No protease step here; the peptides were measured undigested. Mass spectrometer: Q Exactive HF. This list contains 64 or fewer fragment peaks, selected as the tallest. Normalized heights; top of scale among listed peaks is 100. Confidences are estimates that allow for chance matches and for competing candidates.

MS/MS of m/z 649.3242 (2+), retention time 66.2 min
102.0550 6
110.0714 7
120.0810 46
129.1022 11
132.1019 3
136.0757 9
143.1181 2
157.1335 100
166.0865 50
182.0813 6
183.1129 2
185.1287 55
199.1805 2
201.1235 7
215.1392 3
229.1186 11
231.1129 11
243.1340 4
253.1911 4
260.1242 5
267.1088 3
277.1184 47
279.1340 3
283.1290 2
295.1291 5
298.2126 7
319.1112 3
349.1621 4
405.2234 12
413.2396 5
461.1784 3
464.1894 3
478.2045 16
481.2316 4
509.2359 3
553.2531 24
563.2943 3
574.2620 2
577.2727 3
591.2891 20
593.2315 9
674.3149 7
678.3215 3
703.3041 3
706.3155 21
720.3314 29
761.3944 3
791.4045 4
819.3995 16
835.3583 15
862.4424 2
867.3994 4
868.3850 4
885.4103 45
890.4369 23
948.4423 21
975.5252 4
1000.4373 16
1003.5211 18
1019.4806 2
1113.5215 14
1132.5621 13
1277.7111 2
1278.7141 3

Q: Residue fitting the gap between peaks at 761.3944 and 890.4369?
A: The two peaks differ by 129.0425; this matches glutamate (E), residue mass 129.0426.

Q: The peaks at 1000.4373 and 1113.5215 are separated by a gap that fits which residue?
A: The spacing comes out at 113.0842. That corresponds to leucine or isoleucine (L/I), residue mass 113.0841.

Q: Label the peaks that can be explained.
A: y1 = 166.0865 | y2 = 295.1291 | y5 = 674.3149 | y7 = 885.4103 | y8 = 1000.4373 | y9 = 1113.5215 | b2 = 185.1287 | b3 = 298.2126 | b4 = 413.2396 | b7 = 761.3944 | b8 = 890.4369 | b9 = 1003.5211 | b10 = 1132.5621 | y2-H2O = 277.1184 | y7-H2O = 867.3994 | y7-NH3 = 868.3850 | a2 = 157.1335 | a8 = 862.4424 | a9 = 975.5252 | ID-CO internal = 201.1235 | EI-CO internal = 215.1392 | ID internal = 229.1186 | EI internal = 243.1340 | HE internal = 267.1088 | PNH internal = 349.1621 | DPNH internal = 464.1894 | PNHE internal = 478.2045 | HEIE internal = 509.2359 | PNHEI internal = 591.2891 | PNHEIE internal = 720.3314 | Imm-E = 102.0550 | Imm-H = 110.0714 | Imm-F = 120.0810

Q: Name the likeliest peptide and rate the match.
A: AIIDPNHEIEF - secure

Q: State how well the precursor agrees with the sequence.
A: Theoretical m/z 649.3248; mass error -0.9 ppm.